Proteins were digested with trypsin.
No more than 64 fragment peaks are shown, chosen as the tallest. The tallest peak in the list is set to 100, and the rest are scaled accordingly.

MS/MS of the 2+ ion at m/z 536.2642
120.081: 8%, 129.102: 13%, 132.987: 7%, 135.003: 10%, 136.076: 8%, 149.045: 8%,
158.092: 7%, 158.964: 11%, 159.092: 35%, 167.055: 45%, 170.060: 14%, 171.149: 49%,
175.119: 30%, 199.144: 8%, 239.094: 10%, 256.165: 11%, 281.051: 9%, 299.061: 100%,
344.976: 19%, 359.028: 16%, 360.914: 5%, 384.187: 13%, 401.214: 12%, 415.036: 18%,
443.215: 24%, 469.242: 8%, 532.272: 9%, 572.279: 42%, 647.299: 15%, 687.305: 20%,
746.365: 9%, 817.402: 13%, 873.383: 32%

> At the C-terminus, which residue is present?
Arginine (R)

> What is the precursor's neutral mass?
M = (m/z − 1.00728) × 2 = 1070.514 Da.

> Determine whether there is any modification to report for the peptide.
The answer is no.

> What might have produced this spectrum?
{"VVWDGNPER": 0.99}

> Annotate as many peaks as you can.
y1-NH3 = 158.092, immonium W = 159.092, a2 = 171.149, y1 = 175.119, b2 = 199.144, y3-NH3 = 384.187, y3 = 401.214, y5 = 572.279, y6 = 687.305, y7 = 873.383

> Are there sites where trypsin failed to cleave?
None were missed.